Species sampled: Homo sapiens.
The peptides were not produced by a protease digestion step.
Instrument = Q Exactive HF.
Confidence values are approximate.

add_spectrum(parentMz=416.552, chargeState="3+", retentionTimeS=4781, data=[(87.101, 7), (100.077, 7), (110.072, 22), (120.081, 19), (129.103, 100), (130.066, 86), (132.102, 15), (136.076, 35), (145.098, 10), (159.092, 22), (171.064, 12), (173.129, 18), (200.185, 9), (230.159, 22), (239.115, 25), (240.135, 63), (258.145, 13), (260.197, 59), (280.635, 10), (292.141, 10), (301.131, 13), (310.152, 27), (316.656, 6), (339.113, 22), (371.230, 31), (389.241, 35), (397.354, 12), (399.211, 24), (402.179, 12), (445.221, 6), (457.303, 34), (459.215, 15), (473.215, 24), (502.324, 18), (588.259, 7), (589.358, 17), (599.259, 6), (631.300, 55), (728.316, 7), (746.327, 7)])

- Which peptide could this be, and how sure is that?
  ATHYWSLEKL
Probability correct: 99%
Other contenders: none found

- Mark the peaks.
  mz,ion
110.072,imm. H
132.102,y1
136.076,imm. Y
145.098,a2
159.092,imm. W
260.197,y2
292.141,b3-H2O
310.152,b3
371.230,y3-H2O
389.241,y3
402.179,internal-THY
445.221,a4
473.215,b4
502.324,y4
588.259,internal-THYW
589.358,y5
728.316,b6-H2O
746.327,b6

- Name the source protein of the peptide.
  Kinesin-like protein KIF1B (KIF1B, O60333), residues 836 to 845.

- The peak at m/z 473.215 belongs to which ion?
  The ion observed at m/z 473.215 is b4. It represents the first 4 residues (ATHY), charge 1+.

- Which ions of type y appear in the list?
  y1, y2, y3, y4 and y5.